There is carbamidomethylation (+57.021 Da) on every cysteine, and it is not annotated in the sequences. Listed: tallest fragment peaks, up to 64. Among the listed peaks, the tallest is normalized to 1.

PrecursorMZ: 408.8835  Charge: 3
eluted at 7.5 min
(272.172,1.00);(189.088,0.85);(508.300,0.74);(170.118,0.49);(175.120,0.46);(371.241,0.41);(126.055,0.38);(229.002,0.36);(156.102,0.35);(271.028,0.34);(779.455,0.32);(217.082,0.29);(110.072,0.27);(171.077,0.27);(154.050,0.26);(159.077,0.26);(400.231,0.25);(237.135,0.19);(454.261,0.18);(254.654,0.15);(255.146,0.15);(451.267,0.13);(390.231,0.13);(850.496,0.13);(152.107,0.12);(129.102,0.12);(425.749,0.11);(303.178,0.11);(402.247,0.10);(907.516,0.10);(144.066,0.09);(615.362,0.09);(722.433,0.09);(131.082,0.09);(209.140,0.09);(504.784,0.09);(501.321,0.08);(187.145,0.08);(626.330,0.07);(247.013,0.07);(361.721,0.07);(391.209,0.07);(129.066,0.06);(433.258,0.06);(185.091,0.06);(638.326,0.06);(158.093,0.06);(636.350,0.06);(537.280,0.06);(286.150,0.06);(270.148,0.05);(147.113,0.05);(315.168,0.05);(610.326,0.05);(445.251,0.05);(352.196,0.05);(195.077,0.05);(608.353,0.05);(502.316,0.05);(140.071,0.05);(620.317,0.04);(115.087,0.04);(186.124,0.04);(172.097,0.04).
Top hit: SETGAGK[+86.0368]HVPR [fairly confident, 90%]
Mods: hydroxyisobutyrylation on K7; Molecular formula: C51H85N17O18; Theoretical neutral mass: 1223.6258 Da; Intensity explained: 59%; Cleavages seen: 9 of 10; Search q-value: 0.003; Residues whose order the peaks leave open: S1-E2
Matched peaks:
(272.172,1.00) [y2];(189.088,0.85) [a2];(508.300,0.74) [y4];(170.118,0.49) [?];(175.120,0.46) [y1];(371.241,0.41) [y3];(126.055,0.38) [?];(229.002,0.36) [?];(156.102,0.35) [?];(271.028,0.34) [?];(779.455,0.32) [y6];(217.082,0.29) [b2];(110.072,0.27) [Imm-H];(171.077,0.27) [?];(154.050,0.26) [?];(159.077,0.26) [internal-TG];(400.231,0.25) [?];(237.135,0.19) [internal-HV];(454.261,0.18) [y8^2];(254.654,0.15) [y4^2];(255.146,0.15) [y2-NH3];(451.267,0.13) [internal-K[+86.0368]HV];(390.231,0.13) [y6^2];(850.496,0.13) [y7];(152.107,0.12) [?];(129.102,0.12) [?];(425.749,0.11) [y7^2];(303.178,0.11) [y8^3];(402.247,0.10) [?];(907.516,0.10) [y8];(144.066,0.09) [?];(615.362,0.09) [?];(722.433,0.09) [y5];(131.082,0.09) [internal-TG-CO];(209.140,0.09) [internal-HV-CO];(504.784,0.09) [y9^2];(501.321,0.08) [?];(187.145,0.08) [?];(626.330,0.07) [?];(247.013,0.07) [?];(361.721,0.07) [y5^2];(391.209,0.07) [?];(129.066,0.06) [internal-GA];(433.258,0.06) [?];(185.091,0.06) [?];(638.326,0.06) [?];(158.093,0.06) [y1-NH3];(636.350,0.06) [?];(537.280,0.06) [?];(286.150,0.06) [?];(270.148,0.05) [?];(147.113,0.05) [?];(315.168,0.05) [?];(610.326,0.05) [?];(445.251,0.05) [?];(352.196,0.05) [internal-K[+86.0368]H];(195.077,0.05) [?];(608.353,0.05) [?];(502.316,0.05) [?];(140.071,0.05) [?];(620.317,0.04) [?];(115.087,0.04) [?];(186.124,0.04) [y3^2];(172.097,0.04) [?].

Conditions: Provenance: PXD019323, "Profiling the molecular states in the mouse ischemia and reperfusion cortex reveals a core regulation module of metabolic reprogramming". Sample origin: Mus musculus. Brain tissue lysed in 8 M urea, reduced, alkylated, trypsin digested; lactylpeptides enriched with pan anti-lactyllysine antibody beads; nanoLC (EASY-nLC 1000, 15 cm C18) on Q Exactive Plus, DDA top 12. Protein digestion was performed with trypsin. The peptide ions were fragmented by HCD; the mass spectrometer was Q Exactive Plus.